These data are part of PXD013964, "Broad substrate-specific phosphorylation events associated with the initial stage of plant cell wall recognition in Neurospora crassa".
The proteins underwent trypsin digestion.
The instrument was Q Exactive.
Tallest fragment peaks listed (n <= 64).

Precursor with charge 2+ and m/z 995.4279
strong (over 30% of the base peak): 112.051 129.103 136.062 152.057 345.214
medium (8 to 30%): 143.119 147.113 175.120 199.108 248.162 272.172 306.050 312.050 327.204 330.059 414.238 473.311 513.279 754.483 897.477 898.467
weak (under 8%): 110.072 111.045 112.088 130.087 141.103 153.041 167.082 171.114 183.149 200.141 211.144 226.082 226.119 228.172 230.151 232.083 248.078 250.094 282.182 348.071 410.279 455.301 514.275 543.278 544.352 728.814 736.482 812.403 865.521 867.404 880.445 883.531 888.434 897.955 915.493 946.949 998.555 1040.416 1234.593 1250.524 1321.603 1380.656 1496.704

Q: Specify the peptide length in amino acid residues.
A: 17 amino acid residues.

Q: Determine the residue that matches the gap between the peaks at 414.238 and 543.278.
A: The gap comes to 129.040. The residue that fits is glutamate (E), residue mass 129.043.

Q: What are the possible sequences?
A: AVKDES[Phospho]S[Phospho]DDEPLAKPTK (99%)

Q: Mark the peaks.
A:
y(1)-H2O	129.103
y(3)	345.214
y(1)	147.113
y(7)	754.483
y(4)	473.311
y(3)-H2O	327.204
y(2)	248.162
a(2)	143.119
b(4)	414.238
b(2)	171.114
internal PLAK	410.279
b(3)-NH3	282.182
b(5)	543.278
y(1)-NH3	130.087
y(5)	544.352
y(8)	883.531
y(4)-H2O	455.301
y(2)-H2O	230.151
y(9)	998.555
y(8)-H2O	865.521
y(7)-H2O	736.482

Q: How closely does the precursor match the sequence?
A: The deviation from the calculated m/z of 995.4263 is +1.6 ppm.